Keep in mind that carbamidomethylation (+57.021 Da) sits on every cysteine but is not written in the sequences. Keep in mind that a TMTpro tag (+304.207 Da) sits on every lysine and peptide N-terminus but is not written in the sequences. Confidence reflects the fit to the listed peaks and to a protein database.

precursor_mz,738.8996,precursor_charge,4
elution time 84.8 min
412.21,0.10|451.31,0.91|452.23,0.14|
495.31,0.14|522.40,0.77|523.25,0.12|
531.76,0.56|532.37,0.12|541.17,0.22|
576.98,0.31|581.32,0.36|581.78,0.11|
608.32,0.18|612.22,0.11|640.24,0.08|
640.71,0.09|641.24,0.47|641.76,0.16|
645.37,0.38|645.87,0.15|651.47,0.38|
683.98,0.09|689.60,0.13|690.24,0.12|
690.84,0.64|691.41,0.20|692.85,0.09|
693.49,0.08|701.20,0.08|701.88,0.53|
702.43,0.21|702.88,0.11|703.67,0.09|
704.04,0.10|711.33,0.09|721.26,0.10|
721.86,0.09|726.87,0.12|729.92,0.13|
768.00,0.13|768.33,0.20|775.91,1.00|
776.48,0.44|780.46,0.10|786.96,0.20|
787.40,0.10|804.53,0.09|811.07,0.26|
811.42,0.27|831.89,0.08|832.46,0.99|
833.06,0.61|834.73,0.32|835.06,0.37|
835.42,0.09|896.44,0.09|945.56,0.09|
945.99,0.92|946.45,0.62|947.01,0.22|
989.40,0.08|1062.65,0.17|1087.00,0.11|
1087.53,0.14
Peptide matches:
1. ADLAEQGYEVVAIQVPNAEEAK, 99%
Calculated mass: 2951.5737 Da | Precursor mass error: -1.5 ppm | Intensity explained: 41% | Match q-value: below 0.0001 | From protein: 3-dehydroquinate synthase (aroB, A0A291Q465) | Residues: 61-82 | Protein's organism: Streptomyces formicae | Observed mass: 2951.569 Da | Stretches of unproven order: A1-E5, Q6-G7, Y8-V10, V11-A12, P16-A18
Ions assigned: 451.31 is y1, 452.23 is y1 13C, 522.40 is y2, 523.25 is y2 13C, 581.32 is y8^2+, 645.37 is y9^2+, 651.47 is y3, 775.91 is b12^2+, 780.46 is y4, 786.96 is y12^2+, 804.53 is b5, 832.46 is b13^2+, 896.44 is b14^2+, 945.99 is b15^2+, 989.40 is b7, 1062.65 is y7

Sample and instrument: Organism(s): Streptomyces formicae. The sample: material: whole-cell biomass; medium: SFM agar; time: 5 days growth. Proteins were cut into peptides with trypsin. MS/MS on Orbitrap Eclipse, fragmentation by CID. MS2 resolution: low (0.5 m/z tolerance).